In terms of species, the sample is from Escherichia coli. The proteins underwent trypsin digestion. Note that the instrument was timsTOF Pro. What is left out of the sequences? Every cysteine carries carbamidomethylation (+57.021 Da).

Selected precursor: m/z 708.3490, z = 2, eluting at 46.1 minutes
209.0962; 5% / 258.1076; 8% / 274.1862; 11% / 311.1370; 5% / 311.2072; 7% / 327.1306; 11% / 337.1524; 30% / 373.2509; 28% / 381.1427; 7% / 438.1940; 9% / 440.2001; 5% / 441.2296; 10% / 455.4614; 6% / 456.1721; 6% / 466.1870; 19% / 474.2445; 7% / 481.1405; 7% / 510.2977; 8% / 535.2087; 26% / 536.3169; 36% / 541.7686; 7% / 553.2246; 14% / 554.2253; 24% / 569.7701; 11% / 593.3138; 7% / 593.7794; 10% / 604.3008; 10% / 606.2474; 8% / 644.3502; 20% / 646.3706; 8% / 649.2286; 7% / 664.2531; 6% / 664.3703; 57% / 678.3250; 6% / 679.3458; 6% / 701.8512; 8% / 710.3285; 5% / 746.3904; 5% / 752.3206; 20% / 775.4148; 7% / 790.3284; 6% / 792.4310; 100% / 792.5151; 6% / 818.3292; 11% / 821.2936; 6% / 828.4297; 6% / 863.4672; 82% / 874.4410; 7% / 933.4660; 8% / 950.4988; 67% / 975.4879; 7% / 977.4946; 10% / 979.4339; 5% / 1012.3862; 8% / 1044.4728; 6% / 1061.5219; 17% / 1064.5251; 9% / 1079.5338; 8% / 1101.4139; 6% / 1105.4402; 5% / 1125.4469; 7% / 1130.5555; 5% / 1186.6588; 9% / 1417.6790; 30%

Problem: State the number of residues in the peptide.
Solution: Residue count: 12.

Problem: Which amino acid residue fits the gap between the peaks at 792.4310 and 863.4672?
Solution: Between the peaks lies a gap of 71.0362, matching alanine (A), for which the residue mass is 71.0371.

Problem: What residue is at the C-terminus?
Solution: Arginine (R)

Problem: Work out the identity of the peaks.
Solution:
- y2, 274.1862
- y3, 373.2509
- y4, 536.3169
- y5, 664.3703
- y6, 792.4310
- y7, 863.4672
- y8, 950.4988
- y9, 1079.5338
- y10++, 604.3008
- b2, 209.0962
- b3, 337.1524
- b4, 466.1870
- b5, 553.2246
- b7, 752.3206
- y6-NH3, 775.4148
- y8-NH3, 933.4660
- y9-H2O, 1061.5219
- b5-H2O, 535.2087
- b6-H2O, 606.2474
- a4, 438.1940
- int(QE), 258.1076

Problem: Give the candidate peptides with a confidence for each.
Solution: [-17.0265]-QPQESAQQYVVR [0.99]

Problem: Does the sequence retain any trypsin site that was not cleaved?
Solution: None present.

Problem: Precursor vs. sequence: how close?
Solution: Theory gives m/z 708.3493; the error is then -0.5 ppm.